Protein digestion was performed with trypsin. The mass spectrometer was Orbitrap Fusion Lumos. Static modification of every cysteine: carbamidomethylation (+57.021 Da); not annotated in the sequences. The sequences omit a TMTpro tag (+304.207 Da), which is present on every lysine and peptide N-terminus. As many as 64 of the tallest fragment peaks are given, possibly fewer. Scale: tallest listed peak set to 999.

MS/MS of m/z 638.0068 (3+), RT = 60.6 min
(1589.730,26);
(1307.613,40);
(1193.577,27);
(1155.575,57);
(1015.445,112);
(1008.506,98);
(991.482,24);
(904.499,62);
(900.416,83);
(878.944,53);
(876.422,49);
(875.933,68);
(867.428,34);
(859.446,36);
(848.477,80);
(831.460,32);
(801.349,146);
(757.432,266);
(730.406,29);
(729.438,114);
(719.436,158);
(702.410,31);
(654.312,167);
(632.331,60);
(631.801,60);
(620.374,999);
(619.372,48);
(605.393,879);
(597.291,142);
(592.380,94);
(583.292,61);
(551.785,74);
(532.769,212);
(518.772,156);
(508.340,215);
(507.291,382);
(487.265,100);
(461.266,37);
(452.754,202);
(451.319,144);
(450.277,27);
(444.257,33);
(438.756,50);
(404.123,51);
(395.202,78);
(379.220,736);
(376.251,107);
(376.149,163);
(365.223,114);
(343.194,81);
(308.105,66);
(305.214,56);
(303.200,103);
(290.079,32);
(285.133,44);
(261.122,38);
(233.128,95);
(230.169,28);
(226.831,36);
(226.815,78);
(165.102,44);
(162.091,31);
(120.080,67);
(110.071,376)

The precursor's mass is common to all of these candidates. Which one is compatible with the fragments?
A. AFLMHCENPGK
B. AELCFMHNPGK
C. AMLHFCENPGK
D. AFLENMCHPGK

C: AMLHFCENPGK.

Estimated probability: 99%
Fragment annotation: 110.071 Imm-H; 120.080 Imm-F; 285.133 internal HF; 290.079 internal CE; 303.200 y3++; 305.214 tag ion; 308.105 internal FC; 376.251 b1; 379.220 b4++; 404.123 internal CEN; 451.319 y1; 452.754 b5++; 507.291 b2; 508.340 y2; 532.769 b6++; 592.380 a3; 597.291 b7++; 605.393 y3; 620.374 b3; 632.331 precursor-NH3+++; 654.312 b8++; 702.410 y4-NH3; 719.436 y4; 729.438 a4; 757.432 b4; 848.477 y5; 904.499 b5; 991.482 y6-NH3; 1008.506 y6; 1155.575 y7; 1193.577 b7; 1307.613 b8